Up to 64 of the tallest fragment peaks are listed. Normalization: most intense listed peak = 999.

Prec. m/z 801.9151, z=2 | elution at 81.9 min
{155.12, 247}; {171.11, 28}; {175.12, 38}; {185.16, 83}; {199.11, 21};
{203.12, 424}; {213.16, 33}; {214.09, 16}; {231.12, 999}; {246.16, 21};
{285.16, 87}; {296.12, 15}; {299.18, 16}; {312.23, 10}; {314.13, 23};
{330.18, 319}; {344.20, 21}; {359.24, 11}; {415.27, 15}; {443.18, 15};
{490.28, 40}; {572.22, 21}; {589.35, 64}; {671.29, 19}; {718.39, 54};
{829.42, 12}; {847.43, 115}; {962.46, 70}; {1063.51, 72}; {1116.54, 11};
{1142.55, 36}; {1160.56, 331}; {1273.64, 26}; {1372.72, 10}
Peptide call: VMVIPTDEEVMIAR 0.99
Modified residues: none
Formula: C69H119N17O22S2
Error: -0.0 ppm
Bonds covered: 12 of 13
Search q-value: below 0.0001
Protein match: Acetate kinase (ackA, A0A0B6ANN3)
Precursor neutral mass: 1601.816 Da
Explained peaks:
int PT-CO 171.11
y1 175.12
int VI-CO 185.16
int PT 199.11
a2 203.12
int VI 213.16
b2 231.12
y2 246.16
int PTD-H2O 296.12
int PTD 314.13
b3 330.18
int MVI 344.20
y3 359.24
int PTDE 443.18
y4 490.28
int PTDEE 572.22
y5 589.35
int PTDEEV 671.29
y6 718.39
y7-H2O 829.42
y7 847.43
y8 962.46
y9 1063.51
y10-H2O 1142.55
y10 1160.56
y11 1273.64
y12 1372.72

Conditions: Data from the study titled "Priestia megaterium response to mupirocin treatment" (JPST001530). Sample from Priestia megaterium NBRC 15308 = ATCC 14581. The peptides result from digestion with trypsin. These spectra were measured on Q Exactive.